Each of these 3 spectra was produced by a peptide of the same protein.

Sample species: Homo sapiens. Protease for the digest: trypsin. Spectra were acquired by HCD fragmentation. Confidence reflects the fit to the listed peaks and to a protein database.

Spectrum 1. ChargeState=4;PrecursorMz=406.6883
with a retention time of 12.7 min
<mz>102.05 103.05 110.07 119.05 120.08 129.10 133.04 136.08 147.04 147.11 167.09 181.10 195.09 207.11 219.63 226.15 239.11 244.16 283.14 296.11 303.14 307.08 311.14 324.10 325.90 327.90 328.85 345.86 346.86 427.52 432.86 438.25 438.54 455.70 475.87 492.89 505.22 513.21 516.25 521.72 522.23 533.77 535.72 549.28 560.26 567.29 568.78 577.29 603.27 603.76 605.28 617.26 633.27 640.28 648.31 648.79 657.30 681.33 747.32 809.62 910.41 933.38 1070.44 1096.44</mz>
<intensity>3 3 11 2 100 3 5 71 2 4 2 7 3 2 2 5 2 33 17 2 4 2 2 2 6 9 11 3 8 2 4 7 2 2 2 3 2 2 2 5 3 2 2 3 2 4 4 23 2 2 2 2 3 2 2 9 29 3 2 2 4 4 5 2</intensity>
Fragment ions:
102.05 Imm-E
110.07 Imm-H
120.08 Imm-F
129.10 y1-H2O
133.04 Imm-C(cam)
136.08 Imm-Y
147.11 y1
167.09 int. GH-CO
195.09 int. GH
219.63 y4(2+)
226.15 y2-H2O
244.16 y2
283.14 a2
296.11 int. YC[Carbamidomethyl]-CO
311.14 b2
324.10 int. YC[Carbamidomethyl]
438.25 y4
438.54 y11(3+)
492.89 y12(3+)
505.22 int. C[Carbamidomethyl]SRT
533.77 y9(2+)
549.28 y5-H2O
567.29 y5
568.78 y10-NH3(2+)
577.29 y10(2+)
648.79 y11-NH3(2+)
657.30 y11(2+)
681.33 y6
Suggested sequence: FYC[Carbamidomethyl]SRTQNEGHPK [very high, 99%]

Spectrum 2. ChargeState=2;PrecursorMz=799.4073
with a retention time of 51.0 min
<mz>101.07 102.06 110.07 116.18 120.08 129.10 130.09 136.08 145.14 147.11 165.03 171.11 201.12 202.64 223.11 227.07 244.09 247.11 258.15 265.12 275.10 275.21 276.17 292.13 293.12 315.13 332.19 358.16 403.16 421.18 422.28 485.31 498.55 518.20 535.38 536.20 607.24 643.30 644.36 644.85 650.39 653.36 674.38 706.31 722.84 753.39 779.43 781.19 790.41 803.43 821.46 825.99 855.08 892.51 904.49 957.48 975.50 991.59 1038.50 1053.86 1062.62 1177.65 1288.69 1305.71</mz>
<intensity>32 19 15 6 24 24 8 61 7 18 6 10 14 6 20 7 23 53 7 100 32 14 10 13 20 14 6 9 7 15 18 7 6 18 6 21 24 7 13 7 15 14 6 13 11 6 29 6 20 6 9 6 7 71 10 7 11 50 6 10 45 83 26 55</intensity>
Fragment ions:
101.07 Imm-Q
102.06 a1
120.08 Imm-F
129.10 y1-H2O
130.09 y1-NH3
136.08 Imm-Y
147.11 y1
171.11 int. AV
244.09 int. QD
265.12 a2
275.10 b2-H2O
275.21 y2
276.17 int. FK
292.13 int. YQ
293.12 b2
315.13 int. QDA
358.16 int. LED
403.16 b3-H2O
421.18 b3
422.28 y3
518.20 b4-H2O
536.20 b4
607.24 b5
644.36 y11-H2O(2+)
644.85 y11-NH3(2+)
650.39 y5
653.36 y11(2+)
706.31 b6
779.43 y6
790.41 p-H2O(2+)
892.51 y7
991.59 y8
1062.62 y9
1177.65 y10
1288.69 y11-NH3
1305.71 y11
Suggested sequence: [Acetyl]-SYQDAVLEDIFKK [very high, 99%]

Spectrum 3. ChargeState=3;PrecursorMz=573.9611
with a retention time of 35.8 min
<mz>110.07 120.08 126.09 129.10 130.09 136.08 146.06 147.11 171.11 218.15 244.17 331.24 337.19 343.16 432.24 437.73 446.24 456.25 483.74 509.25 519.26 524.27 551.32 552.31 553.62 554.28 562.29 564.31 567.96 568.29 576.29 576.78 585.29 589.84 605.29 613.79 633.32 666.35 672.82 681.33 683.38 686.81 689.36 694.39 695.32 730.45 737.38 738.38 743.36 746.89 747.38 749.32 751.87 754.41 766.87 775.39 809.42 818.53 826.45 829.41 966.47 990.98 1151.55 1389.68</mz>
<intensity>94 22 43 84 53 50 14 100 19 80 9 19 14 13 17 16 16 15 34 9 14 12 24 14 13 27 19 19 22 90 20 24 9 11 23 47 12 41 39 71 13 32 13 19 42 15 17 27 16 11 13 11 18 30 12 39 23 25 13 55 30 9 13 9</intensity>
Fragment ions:
110.07 Imm-H
129.10 y1-H2O
130.09 y1-NH3
136.08 Imm-Y
147.11 y1
171.11 b1
218.15 y2
331.24 y3
343.16 b3
437.73 b8-NH3(2+)
446.24 b8(2+)
456.25 b4
483.74 y8(2+)
519.26 y9(2+)
551.32 y5
552.31 b5-NH3
567.96 p-H2O(3+)
568.29 p-NH3(3+)
576.29 y10(2+)
576.78 b10-NH3(2+)
585.29 b10(2+)
605.29 b11-NH3(2+)
613.79 b11(2+)
666.35 y6
683.38 b6
686.81 b12-NH3(2+)
689.36 y12(2+)
695.32 b12(2+)
737.38 b7-NH3
743.36 b13-NH3(2+)
746.89 y13(2+)
751.87 b13(2+)
754.41 b7
766.87 y14-NH3(2+)
775.39 y14(2+)
829.41 y7
966.47 y8
1151.55 y10
Suggested sequence: [Acetyl]-KGDLLNAHYDGYLAK [very high, 99%]

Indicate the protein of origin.
Peptidyl-prolyl cis-trans isomerase FKBP7 (FKBP7, Q9Y680).

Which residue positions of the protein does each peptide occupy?
KGDLLNAHYDGYLAK (52-66), FYCSRTQNEGHPK (71-83), SYQDAVLEDIFKK (188-200).

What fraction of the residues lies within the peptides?
41 of 222 amino acid residues (18%).